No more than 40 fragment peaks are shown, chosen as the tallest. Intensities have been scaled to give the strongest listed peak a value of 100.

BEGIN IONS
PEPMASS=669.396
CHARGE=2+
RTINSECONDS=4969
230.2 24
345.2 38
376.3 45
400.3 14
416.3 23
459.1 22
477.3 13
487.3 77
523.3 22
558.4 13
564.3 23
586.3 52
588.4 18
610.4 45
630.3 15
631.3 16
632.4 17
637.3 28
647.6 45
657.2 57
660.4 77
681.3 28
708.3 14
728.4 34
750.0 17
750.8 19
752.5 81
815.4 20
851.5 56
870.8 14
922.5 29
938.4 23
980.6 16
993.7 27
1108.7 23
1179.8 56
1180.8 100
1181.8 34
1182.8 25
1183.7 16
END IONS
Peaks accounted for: 376.3: y1 +K(+229.16), 477.3: y2 +T, 564.3: y3 +S, 851.5: y5 +TW, 938.4: y6 +S, 400.3: b2 +(+229.16)-GL, 487.3: b3 +S, 588.4: b4 +T, 660.4: prec-H2O(2+)
Top candidate: (+229.16)-GLSTWSTK(+229.16)
Confidence: 99%
Not ruled out: none
Modified residues: a TMT 6/10/11-plex tag on the N-terminus and a TMT 6/10/11-plex tag on K8 | Molecular formula: C55[13C]8H102N12[15N]2O17 | Monoisotopic mass: 1336.7756 Da | Intensity explained: 26% | Observed mass: 1336.777 Da

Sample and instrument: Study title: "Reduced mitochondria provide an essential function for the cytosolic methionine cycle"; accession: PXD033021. The sample was taken from Paratrimastix pyriformis. Experimental condition: material: cells; tmt channels: differential centrifugation subcellular fractions (LOPIT). Proteins were subjected to digestion with trypsin. The measurements used Orbitrap Fusion as the mass spectrometer and CID for fragmentation. Fragment m/z values are accurate only to about 0.5.